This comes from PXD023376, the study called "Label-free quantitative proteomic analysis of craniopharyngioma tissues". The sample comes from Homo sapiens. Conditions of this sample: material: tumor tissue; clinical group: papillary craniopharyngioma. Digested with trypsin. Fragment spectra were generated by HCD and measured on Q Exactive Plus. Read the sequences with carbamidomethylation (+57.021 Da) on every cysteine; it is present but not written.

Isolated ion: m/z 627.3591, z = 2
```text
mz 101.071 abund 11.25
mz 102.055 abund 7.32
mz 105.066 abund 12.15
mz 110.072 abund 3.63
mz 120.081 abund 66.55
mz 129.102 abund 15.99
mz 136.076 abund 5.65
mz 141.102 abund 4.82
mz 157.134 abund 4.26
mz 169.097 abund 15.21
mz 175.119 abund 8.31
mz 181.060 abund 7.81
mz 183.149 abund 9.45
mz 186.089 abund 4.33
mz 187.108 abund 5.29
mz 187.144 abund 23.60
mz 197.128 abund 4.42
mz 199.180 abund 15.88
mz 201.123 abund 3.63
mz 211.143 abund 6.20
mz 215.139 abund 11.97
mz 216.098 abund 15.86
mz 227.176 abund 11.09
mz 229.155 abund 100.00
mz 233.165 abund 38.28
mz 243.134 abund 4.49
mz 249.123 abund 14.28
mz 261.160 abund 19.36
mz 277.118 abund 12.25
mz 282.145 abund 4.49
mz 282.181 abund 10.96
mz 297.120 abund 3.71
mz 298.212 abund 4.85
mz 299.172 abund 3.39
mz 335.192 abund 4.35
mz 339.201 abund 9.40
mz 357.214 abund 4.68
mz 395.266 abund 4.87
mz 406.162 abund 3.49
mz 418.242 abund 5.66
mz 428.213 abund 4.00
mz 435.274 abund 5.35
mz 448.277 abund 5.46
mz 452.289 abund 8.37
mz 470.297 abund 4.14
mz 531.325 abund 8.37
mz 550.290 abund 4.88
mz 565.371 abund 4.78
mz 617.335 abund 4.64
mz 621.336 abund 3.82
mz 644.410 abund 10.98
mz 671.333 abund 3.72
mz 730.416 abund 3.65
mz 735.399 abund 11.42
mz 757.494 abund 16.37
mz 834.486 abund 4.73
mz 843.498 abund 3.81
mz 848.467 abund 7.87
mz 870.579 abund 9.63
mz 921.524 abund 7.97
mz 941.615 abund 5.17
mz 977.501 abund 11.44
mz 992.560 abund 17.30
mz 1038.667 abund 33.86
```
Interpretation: IIAATIENAQPI
Confidence: 0.99
Modified residues: none; Monoisotopic mass: 1252.7027 Da; Precursor error: +0.8 ppm; Explained intensity: 27%; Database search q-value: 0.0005; Protein's organism: Homo sapiens; Neutral mass: 1252.704 Da; Specificity: one end was not made by the enzyme; Order taken from the database: A4-T5, E7-A9, P11-I12
Peak labels:
```text
mz 101.071 abund 11.25 (imm. Q)
mz 102.055 abund 7.32 (imm. E)
mz 105.066 abund 12.15 (unknown)
mz 110.072 abund 3.63 (unknown)
mz 120.081 abund 66.55 (unknown)
mz 129.102 abund 15.99 (unknown)
mz 136.076 abund 5.65 (unknown)
mz 141.102 abund 4.82 (unknown)
mz 157.134 abund 4.26 (unknown)
mz 169.097 abund 15.21 (unknown)
mz 175.119 abund 8.31 (unknown)
mz 181.060 abund 7.81 (unknown)
mz 183.149 abund 9.45 (unknown)
mz 186.089 abund 4.33 (unknown)
mz 187.108 abund 5.29 (unknown)
mz 187.144 abund 23.60 (unknown)
mz 197.128 abund 4.42 (unknown)
mz 199.180 abund 15.88 (a2)
mz 201.123 abund 3.63 (unknown)
mz 211.143 abund 6.20 (y2-H2O)
mz 215.139 abund 11.97 (unknown)
mz 216.098 abund 15.86 (unknown)
mz 227.176 abund 11.09 (b2)
mz 229.155 abund 100.00 (y2)
mz 233.165 abund 38.28 (unknown)
mz 243.134 abund 4.49 (unknown)
mz 249.123 abund 14.28 (unknown)
mz 261.160 abund 19.36 (unknown)
mz 277.118 abund 12.25 (unknown)
mz 282.145 abund 4.49 (unknown)
mz 282.181 abund 10.96 (unknown)
mz 297.120 abund 3.71 (unknown)
mz 298.212 abund 4.85 (b3)
mz 299.172 abund 3.39 (unknown)
mz 335.192 abund 4.35 (unknown)
mz 339.201 abund 9.40 (y3-H2O)
mz 357.214 abund 4.68 (y3)
mz 395.266 abund 4.87 (unknown)
mz 406.162 abund 3.49 (unknown)
mz 418.242 abund 5.66 (unknown)
mz 428.213 abund 4.00 (int. IENA)
mz 435.274 abund 5.35 (unknown)
mz 448.277 abund 5.46 (unknown)
mz 452.289 abund 8.37 (b5-H2O)
mz 470.297 abund 4.14 (b5)
mz 531.325 abund 8.37 (unknown)
mz 550.290 abund 4.88 (unknown)
mz 565.371 abund 4.78 (b6-H2O)
mz 617.335 abund 4.64 (unknown)
mz 621.336 abund 3.82 (unknown)
mz 644.410 abund 10.98 (unknown)
mz 671.333 abund 3.72 (y6)
mz 730.416 abund 3.65 (unknown)
mz 735.399 abund 11.42 (unknown)
mz 757.494 abund 16.37 (unknown)
mz 834.486 abund 4.73 (unknown)
mz 843.498 abund 3.81 (unknown)
mz 848.467 abund 7.87 (unknown)
mz 870.579 abund 9.63 (unknown)
mz 921.524 abund 7.97 (unknown)
mz 941.615 abund 5.17 (unknown)
mz 977.501 abund 11.44 (unknown)
mz 992.560 abund 17.30 (unknown)
mz 1038.667 abund 33.86 (unknown)
```